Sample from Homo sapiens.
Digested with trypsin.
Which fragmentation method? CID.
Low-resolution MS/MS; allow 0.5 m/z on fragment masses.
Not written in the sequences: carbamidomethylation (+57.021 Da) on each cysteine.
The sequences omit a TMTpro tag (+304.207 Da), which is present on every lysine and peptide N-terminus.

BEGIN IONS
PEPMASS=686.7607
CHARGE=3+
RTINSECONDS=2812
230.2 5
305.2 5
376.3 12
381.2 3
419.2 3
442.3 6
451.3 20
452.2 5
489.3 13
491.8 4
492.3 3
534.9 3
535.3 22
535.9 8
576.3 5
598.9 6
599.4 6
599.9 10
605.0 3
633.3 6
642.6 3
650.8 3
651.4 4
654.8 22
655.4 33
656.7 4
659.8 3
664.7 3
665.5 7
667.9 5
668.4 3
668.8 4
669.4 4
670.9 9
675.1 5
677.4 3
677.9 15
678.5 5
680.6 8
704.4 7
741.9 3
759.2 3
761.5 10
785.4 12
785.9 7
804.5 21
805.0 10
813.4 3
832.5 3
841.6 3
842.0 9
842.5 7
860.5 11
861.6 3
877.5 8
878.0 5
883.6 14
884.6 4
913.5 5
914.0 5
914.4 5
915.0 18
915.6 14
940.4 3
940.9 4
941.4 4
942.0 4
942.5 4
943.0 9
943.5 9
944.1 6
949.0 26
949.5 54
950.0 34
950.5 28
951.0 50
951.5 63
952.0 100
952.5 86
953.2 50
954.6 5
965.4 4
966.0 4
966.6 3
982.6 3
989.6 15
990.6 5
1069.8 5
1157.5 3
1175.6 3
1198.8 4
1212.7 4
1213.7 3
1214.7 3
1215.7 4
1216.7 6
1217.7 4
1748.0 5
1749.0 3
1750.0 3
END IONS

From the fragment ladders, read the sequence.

Since the precursor at m/z 686.7607 has charge 3+, its neutral mass is 2057.260 Da.

Take water plus a proton (19.018) as the start and read the y series from the C-terminus:
y1 451.3: +432.3 = K(+304.21)
y2 883.6: +432.3 = K(+304.21)
y3 982.6: +99.0 = V
y4 1069.8: +87.2 = S
y5 1198.8: +129.0 = E
End of the y ladder to MH+: 859.5 = a stretch of undetermined residues

Take a proton (1.007) as the start and read the b series from the N-terminus:
b1 376.3: +375.3 = A with the terminal +304.21
b2 489.3: +113.0 = L/I
b3 576.3: +87.0 = S
b4 704.4: +128.1 = Q
b5 761.5: +57.1 = G
b6 860.5: +99.0 = V
b7 989.6: +129.1 = E
b ion 1175.6: +186.0 = tentatively W, or A + D, or E + G, or S + V, order unknown
MH+ less water exceeds the last b ion by 864.7, corresponding to maybe K(+304.21) + K(+304.21)

Peptide matched to the spectrum: ALSQGVESVKK, computed mass 2057.267 Da. The ladders do not distinguish L from I.

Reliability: 99%
Labelled peaks: 451.3 -> y1+ | 883.6 -> y2+ | 442.3 -> y2++ | 982.6 -> y3+ | 491.8 -> y3++ | 1069.8 -> y4+ | 535.3 -> y4++ | 1198.8 -> y5+ | 599.9 -> y5++ | 677.9 -> y7++ | 741.9 -> y8++ | 785.4 -> y9++ | 842.0 -> y10++ | 376.3 -> b1+ | 489.3 -> b2+ | 576.3 -> b3+ | 704.4 -> b4+ | 761.5 -> b5+ | 381.2 -> b5++ | 860.5 -> b6+ | 989.6 -> b7+ | 1175.6 -> b9+ | 804.5 -> b10++ | 452.2 -> y1+ isotope | 861.6 -> b6+ isotope | 884.6 -> y2+ isotope | 990.6 -> b7+ isotope